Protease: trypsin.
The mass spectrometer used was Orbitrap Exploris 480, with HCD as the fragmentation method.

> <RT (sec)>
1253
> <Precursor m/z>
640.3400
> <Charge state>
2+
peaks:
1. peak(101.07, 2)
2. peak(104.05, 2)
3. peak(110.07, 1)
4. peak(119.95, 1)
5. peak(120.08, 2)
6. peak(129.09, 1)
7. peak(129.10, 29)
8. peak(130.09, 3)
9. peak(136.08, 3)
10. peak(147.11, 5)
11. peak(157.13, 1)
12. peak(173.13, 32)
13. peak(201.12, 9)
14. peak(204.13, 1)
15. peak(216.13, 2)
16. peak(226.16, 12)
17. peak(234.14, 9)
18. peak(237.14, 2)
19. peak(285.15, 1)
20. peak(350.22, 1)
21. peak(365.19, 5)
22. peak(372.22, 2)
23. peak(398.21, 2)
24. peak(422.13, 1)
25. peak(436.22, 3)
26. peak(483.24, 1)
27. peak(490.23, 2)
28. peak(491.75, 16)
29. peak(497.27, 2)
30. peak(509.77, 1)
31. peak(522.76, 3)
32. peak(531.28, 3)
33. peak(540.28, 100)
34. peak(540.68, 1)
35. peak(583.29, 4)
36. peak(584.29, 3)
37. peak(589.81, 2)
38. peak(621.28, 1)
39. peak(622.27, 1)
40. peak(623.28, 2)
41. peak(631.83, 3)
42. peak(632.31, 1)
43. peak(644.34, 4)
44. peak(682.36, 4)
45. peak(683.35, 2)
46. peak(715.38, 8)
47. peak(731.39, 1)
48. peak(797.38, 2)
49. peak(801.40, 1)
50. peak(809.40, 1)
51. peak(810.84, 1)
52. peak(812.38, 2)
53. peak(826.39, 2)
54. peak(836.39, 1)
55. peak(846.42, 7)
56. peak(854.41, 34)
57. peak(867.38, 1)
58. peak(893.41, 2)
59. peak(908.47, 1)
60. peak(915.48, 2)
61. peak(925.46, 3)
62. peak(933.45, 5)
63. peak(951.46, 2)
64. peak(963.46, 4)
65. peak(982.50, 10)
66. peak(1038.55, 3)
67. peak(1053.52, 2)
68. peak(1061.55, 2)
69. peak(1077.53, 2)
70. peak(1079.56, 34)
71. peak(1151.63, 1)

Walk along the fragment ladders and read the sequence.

Precursor m/z = 640.3400, charge = 2+, neutral mass = 1278.665 Da.

The y ions, taken from the C-terminus, build up from water plus a proton (19.018):
y1 147.11: +128.09 = K
y2 234.14: +87.03 = S
y3 365.19: +131.05 = M
y4 436.22: +71.03 = A
y5 583.29: +147.07 = F
y6 682.36: +99.07 = V
y7 797.38: +115.02 = D
y8 854.41: +57.03 = G
y9 982.50: +128.09 = K
y10 1079.56: +97.06 = P
Final y -> MH+: 200.11 = maybe L/I + S, or T + V; order not shown

Sequence with mass gaps: <200.11>PKGDVFAMSK.

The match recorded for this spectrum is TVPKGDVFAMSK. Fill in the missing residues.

200.11: TV, 200.116 by calculation
The peptide's calculated mass is 1278.664 Da.

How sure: 99%
Peak annotations:
* 147.11 = y1+
* 234.14 = y2+
* 365.19 = y3+
* 436.22 = y4+
* 583.29 = y5+
* 682.36 = y6+
* 797.38 = y7+
* 854.41 = y8+
* 982.50 = y9+
* 491.75 = y9++
* 1079.56 = y10+
* 540.28 = y10++
* 589.81 = y11++
* 201.12 = b2+
* 129.10 = y1-H2O+
* 130.09 = y1-NH3+
* 216.13 = y2-H2O+
* 836.39 = y8-H2O+
* 483.24 = y9-NH3++
* 1061.55 = y10-H2O+
* 531.28 = y10-H2O++
* 173.13 = a2+
* 631.83 = p-NH3++
* 226.16 = int(PK)
* 497.27 = int(PKGDV)
* 644.34 = int(PKGDVF)
* 104.05 = imm(M)
* 120.08 = imm(F)